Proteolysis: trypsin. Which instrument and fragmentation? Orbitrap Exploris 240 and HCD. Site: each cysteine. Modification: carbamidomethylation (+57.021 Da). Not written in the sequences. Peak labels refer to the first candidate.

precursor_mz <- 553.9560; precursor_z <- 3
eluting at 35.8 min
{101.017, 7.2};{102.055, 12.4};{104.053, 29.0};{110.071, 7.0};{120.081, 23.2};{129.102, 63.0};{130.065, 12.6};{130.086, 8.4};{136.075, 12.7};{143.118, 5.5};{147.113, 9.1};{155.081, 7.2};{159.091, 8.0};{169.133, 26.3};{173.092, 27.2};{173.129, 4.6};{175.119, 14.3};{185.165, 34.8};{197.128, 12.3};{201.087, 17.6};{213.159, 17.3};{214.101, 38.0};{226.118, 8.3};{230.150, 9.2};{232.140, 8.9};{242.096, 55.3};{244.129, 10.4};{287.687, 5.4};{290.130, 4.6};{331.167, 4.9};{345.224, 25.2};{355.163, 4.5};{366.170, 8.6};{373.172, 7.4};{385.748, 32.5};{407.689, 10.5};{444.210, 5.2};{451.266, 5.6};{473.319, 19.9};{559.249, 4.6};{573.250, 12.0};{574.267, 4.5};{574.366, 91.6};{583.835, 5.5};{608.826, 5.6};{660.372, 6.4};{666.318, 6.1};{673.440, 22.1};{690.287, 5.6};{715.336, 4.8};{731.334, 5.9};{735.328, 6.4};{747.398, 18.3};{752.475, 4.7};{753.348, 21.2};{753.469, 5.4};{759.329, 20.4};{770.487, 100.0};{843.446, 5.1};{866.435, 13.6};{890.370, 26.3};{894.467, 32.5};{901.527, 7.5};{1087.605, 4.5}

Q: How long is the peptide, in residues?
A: Number of residues: 14.

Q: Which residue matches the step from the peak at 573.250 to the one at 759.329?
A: It works out to 186.079, which fits tryptophan (W) (residue mass 186.079).

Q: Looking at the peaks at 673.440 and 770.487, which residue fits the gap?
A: The gap equals 97.047 and corresponds to proline (P), which has a residue mass of 97.053.

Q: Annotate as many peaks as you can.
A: y1 +R 175.12; y2 +G 232.14; y3 +L 345.22; y4 +K 473.32; y5 +T 574.37; y5++ 287.69; y6 +V 673.44; y7 +P 770.49; y7++ 385.75; y8 +M 901.53; y8++ 451.27; y9 +W 1087.61; y10++ +E 608.83; b2 +AE 201.09; b4 +DK 444.21; b5 +E 573.25; b6 +W 759.33; b7 +M 890.37; y7-H2O 752.48; a2 173.09; a6 731.33; int(PV-CO) 169.13; int(PV) 197.13; int(TK) 230.15; int(DK) 244.13; int(EDK-H2O) 355.16; int(EDK) 373.17; int(DKEW) 559.25; immonium E 102.06; immonium M 104.05; immonium W 159.09

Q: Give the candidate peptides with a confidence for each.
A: AEDKEWMPVTKLGR
Reliability: 99%

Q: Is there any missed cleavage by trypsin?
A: Yes; the enzyme missed 2, after K4 and K11.

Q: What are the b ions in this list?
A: b2, b4, b5, b6 and b7.

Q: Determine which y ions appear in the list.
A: y1, y2, y3, y4, y5, y6, y7, y8, y9 and y10.